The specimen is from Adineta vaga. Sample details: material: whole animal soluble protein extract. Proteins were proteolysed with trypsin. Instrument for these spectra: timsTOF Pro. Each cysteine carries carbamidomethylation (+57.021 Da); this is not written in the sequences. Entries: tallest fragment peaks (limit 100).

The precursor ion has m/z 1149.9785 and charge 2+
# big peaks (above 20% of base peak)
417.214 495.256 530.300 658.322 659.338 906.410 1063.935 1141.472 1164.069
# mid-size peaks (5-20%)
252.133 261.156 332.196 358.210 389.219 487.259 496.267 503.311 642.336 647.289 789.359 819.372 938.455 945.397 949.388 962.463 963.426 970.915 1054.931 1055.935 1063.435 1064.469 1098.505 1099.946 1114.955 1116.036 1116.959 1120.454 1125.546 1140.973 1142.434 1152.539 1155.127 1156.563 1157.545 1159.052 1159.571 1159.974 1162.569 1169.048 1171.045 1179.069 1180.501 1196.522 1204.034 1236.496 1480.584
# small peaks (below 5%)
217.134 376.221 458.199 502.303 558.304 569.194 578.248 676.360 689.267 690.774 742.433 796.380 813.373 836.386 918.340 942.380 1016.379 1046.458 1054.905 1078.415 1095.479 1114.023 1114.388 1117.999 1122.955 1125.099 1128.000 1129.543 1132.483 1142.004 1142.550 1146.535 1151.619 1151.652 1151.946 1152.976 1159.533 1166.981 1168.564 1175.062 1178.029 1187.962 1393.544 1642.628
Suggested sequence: ATPFIECSGTDGNCMYYANK
Probability: 0.99
Elemental formula: C97H143N25O34S3
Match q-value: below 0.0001
Neutral mass: 2297.942 Da
Peak identities: [(1063.935, "y18 2+"), (495.256, "y4"), (1141.472, "p-NH3 2+"), (659.338, "b6"), (530.300, "b5"), (417.214, "b4"), (658.322, "y5"), (906.410, "b8"), (1140.973, "p-H2O 2+"), (819.372, "b7"), (487.259, "internal PFIE"), (949.388, "y7"), (789.359, "y6"), (1480.584, "y13"), (963.426, "b9"), (261.156, "y2"), (389.219, "a4"), (332.196, "y3"), (252.133, "b3-H2O"), (358.210, "internal PFI"), (1120.454, "y9"), (1054.931, "y18-H2O 2+"), (1063.435, "y8"), (647.289, "internal PFIEC"), (1064.469, "b10"), (1046.458, "b10-H2O"), (502.303, "a5"), (1393.544, "y12")]